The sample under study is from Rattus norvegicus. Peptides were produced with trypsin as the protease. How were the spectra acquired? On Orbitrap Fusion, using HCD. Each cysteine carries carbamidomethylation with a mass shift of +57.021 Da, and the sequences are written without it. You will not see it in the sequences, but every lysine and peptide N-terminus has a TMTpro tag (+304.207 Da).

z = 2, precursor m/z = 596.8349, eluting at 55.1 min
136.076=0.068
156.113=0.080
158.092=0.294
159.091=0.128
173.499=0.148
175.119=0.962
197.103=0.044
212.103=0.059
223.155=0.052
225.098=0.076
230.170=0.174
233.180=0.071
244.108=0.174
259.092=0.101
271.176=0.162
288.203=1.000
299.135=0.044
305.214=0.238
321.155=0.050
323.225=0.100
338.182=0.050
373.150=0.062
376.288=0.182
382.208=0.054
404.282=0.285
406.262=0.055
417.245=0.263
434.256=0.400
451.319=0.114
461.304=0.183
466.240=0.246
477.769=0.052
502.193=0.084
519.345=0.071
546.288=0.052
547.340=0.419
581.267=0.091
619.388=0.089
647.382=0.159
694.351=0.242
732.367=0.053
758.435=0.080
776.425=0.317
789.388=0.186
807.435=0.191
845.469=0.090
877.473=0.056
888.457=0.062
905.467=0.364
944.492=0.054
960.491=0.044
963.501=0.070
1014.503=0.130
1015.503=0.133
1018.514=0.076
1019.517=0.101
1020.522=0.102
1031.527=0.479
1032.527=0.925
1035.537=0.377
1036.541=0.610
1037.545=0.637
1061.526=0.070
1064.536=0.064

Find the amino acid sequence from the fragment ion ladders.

The precursor's neutral mass is 1191.655 Da, given m/z 596.8349 and charge 2+.

In the y series, reading runs from the C-terminus and begins at water plus a proton (19.018):
y1 175.119: +156.101 = R
y2 288.203: +113.084 = L/I
y3 417.245: +129.042 = E
y4 546.288: +129.043 = E
y5 732.367: +186.079 = W
y6 789.388: +57.021 = G
Whole peptide (MH+) minus the last y ion: 403.27 = V with the terminal +304.21

b-ion ladder, read starting at the N-terminus, from a single proton (1.007):
b1 404.282: +403.275 = V with the terminal +304.21
b2 461.304: +57.022 = G
b3 647.382: +186.078 = W
b4 776.425: +129.043 = E
b5 905.467: +129.042 = E
Last b ion to MH+ minus water: 269.18 = tentatively L/I + R, order unknown

For the matched peptide, VGWEELR, the calculated mass is 1191.657 Da. Caveat: nothing in these steps tells L from I.

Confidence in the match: 0.99
Fragment assignments: 175.119 [y_1]; 288.203 [y_2]; 417.245 [y_3]; 546.288 [y_4]; 732.367 [y_5]; 789.388 [y_6]; 404.282 [b_1]; 461.304 [b_2]; 647.382 [b_3]; 776.425 [b_4]; 905.467 [b_5]; 158.092 [y_1-NH3]; 271.176 [y_2-NH3]; 376.288 [a_1]; 619.388 [a_3]; 877.473 [a_5]; 373.150 [internal-GWE]; 502.193 [internal-GWEE]; 159.091 [immonium W]; 305.214 [cleaved tag]